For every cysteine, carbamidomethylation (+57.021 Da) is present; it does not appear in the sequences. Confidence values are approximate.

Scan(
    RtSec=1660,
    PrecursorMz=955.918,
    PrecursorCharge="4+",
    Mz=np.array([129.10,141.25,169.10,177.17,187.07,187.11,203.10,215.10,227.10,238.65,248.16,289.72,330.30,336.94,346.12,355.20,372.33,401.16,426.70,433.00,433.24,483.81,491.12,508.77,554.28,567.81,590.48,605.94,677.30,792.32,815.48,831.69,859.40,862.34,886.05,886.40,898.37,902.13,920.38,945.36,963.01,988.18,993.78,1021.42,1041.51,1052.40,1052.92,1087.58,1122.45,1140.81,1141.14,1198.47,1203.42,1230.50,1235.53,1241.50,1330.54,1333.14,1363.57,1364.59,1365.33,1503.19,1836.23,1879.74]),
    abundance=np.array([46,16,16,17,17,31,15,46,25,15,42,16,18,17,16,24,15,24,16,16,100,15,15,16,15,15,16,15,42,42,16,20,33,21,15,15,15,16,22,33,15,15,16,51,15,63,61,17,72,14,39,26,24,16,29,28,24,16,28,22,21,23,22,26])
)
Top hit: VDGEDEEGKEDGREEGKEDPEKGALTTQDEN(+0.98)GQTK (confidence 60%)
What each peak is: y1-H2O (129.10), a2 (187.11), b2 (215.10), y2 (248.16), b4 (401.16), y4 (433.24), y6 (677.30)

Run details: Species sampled: Homo sapiens. Sample conditions: clinical group: histologically normal; time: adult; material: CD8+ T cells; extract: basic reversed-phase peptide fractionation; method: basic reversed-phase fractionation, LTQ Orbitrap Elite; fraction: 10. The protease used was trypsin. Method used for fragmentation: HCD.